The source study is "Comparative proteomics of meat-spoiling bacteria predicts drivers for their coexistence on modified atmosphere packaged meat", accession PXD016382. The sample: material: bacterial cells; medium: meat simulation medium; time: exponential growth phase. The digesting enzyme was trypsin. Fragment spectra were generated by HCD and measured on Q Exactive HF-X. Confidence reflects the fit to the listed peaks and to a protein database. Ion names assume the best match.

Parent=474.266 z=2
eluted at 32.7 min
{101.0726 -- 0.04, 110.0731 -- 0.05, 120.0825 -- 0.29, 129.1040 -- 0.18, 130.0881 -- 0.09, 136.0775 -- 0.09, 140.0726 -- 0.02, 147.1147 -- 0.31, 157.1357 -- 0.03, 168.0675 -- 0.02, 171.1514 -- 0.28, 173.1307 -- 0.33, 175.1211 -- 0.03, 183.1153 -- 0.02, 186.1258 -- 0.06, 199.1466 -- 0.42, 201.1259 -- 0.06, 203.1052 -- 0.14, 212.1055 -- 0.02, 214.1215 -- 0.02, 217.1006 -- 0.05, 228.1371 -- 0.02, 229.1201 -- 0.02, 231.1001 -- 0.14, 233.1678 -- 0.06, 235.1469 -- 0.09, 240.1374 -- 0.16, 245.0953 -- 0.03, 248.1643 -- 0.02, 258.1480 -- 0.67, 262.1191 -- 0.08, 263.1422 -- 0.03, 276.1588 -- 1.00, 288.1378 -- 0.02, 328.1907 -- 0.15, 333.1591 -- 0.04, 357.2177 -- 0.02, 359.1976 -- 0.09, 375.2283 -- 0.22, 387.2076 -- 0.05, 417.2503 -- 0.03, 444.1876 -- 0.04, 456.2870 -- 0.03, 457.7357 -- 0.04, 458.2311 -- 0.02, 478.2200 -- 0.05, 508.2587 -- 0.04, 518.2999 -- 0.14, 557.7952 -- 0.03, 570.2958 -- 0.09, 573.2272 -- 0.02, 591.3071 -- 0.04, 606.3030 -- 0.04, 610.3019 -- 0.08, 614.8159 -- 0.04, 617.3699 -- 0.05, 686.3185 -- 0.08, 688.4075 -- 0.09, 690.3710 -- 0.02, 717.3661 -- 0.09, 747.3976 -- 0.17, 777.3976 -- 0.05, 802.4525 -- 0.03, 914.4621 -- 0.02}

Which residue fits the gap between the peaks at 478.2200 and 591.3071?
The gap amounts to 113.0871; the matching residue is leucine or isoleucine (L/I) at residue mass 113.0841.

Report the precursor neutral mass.
M = (m/z − 1.00728) × 2 = 946.517 Da.

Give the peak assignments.
y1 147.1147
y4 478.2200
y5 591.3071
y6 690.3710
y7 747.3976
b2 201.1259
b3 258.1480
b4 357.2177
y1-H2O 129.1040
y1-NH3 130.0881
y4-NH3++ 231.1001
b2-H2O 183.1153
b3-H2O 240.1374
a2 173.1307

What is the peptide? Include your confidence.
{"TVGVISEDK": "90%"}
Likely also present: FNAVTGNVK/2 at m/z 475.27, with b3 333.1591, y4 417.2503, y5 518.2999, y6 617.3699, y7 688.4075, y8 802.4525